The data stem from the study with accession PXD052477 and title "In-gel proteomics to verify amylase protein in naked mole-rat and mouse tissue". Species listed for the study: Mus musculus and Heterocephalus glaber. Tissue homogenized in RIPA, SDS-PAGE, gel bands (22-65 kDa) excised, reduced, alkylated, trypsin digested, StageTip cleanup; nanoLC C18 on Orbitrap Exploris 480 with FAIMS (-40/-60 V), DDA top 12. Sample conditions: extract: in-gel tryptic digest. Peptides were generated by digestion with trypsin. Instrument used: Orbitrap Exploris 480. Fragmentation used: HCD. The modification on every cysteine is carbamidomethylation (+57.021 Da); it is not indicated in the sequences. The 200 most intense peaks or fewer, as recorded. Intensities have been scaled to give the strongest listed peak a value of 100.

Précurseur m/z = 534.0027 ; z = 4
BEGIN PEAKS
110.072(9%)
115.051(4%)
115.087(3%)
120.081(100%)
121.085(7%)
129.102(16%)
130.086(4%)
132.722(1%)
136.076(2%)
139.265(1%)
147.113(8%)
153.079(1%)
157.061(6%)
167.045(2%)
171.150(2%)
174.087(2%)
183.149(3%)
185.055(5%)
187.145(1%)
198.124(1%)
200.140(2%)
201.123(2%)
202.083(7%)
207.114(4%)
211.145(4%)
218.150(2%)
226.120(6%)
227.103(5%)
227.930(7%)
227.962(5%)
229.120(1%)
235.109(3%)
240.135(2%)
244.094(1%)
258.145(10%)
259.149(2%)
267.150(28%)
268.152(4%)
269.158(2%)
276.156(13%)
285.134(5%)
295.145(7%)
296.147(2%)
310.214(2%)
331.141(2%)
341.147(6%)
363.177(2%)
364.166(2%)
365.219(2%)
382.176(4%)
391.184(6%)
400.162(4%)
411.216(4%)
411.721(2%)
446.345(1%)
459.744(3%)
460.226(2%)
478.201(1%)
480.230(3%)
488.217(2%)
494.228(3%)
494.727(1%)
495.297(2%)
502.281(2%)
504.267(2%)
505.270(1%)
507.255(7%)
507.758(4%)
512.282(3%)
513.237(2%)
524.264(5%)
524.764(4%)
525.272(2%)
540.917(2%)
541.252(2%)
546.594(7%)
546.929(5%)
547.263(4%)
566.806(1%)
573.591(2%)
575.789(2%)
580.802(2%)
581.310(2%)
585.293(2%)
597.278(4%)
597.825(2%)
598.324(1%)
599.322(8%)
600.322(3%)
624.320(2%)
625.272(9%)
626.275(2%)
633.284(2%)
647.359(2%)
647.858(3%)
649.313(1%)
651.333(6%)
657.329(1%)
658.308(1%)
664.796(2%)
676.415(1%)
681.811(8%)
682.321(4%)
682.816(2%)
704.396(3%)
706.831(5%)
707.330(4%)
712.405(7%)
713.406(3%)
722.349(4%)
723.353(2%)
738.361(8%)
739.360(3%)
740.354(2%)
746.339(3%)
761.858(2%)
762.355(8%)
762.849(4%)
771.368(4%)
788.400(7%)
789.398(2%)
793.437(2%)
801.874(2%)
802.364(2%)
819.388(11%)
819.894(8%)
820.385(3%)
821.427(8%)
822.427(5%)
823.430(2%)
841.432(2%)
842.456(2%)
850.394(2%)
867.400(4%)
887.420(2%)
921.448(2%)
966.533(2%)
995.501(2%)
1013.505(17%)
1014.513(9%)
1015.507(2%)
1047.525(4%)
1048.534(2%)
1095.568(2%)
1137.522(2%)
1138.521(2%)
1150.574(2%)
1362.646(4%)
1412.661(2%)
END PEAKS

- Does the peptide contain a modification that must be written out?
  None.

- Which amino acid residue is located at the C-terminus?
  K = lysine.

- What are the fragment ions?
  120.081  F immonium
267.150  a2
1013.505  y8
129.102  y1-H2O
276.156  y2
819.388  y13^2
258.145  y2-H2O
1014.513  y8+i
625.272  int. PQDFH
110.072  H immonium
738.361  int. PQHFLD
819.894  y13^2+i
762.355  y12-NH3^2
147.113  y1
121.085  F immonium+i
295.145  b2
546.594  y13^3
507.255  y8^2
788.400  y6
202.083  int. SN
226.120  int. PQ
341.147  int. PQD
651.333  y5
391.184  y3
546.929  y13^3+i
285.134  int. FH
706.831  y11^2
547.263  y13^3+2i
707.330  y11^2+i
130.086  y1-NH3
507.758  y8^2+i
207.114  int. FS-CO
867.400  y14-H2O^2
268.152  a2+i
400.162  int. DFH
771.368  y6-NH3
382.176  b3
739.360  int. PQHFLD+i
235.109  int. FS
626.275  int. PQDFH+i
174.087  int. SN-CO
504.267  y4
201.123  int. LD-CO
995.501  y8-H2O
488.217  int. PQDF
296.147  b2+i
364.166  b3-H2O
789.398  y6+i
363.177  int. HPQ
575.789  y9^2
259.149  y2-H2O+i
761.858  y12-H2O^2
664.796  b11-NH3^2
1150.574  y9
269.158  a2+2i
1412.661  y11
244.094  int. QD
478.201  b4-H2O
505.270  y4+i
198.124  int. PQ-CO
649.313  y10^2
229.120  int. LD

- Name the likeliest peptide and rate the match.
  FFSNPQDFHPQHFLDEK
Probability: 99%

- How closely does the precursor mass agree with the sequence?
  The mass error is +3.0 ppm, as the calculated m/z is 534.0011.